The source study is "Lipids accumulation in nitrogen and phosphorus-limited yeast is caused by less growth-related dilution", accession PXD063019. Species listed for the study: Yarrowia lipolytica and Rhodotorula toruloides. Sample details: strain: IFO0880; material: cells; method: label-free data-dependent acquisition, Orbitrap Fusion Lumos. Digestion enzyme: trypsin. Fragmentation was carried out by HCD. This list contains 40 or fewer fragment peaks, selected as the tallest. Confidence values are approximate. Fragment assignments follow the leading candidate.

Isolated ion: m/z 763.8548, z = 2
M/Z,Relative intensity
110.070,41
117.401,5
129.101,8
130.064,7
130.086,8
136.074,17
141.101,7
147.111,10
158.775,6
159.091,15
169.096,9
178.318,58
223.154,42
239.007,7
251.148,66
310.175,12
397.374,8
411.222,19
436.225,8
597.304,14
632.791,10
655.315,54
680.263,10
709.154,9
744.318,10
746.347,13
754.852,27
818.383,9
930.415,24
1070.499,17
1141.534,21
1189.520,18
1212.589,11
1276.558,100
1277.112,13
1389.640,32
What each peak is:
ion	m/z
y1	147.111
y2	310.175
y3	411.222
y4	597.304
y8	1189.520
y9	1276.558
y10	1389.640
b2	251.148
b6	744.318
b7	930.415
y1-H2O	129.101
y1-NH3	130.086
a2	223.154
p-H2O^2	754.852
immonium H	110.070
immonium Y	136.074
immonium W	159.091
Peptide: HLSDYQWWTYK (firm)
Calculated monoisotopic mass: 1525.6990 Da; Mass error: -2.6 ppm; Explained intensity: 62%; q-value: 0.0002; Specificity: one end was not made by the enzyme; Residues whose order the peaks leave open: D4-Q6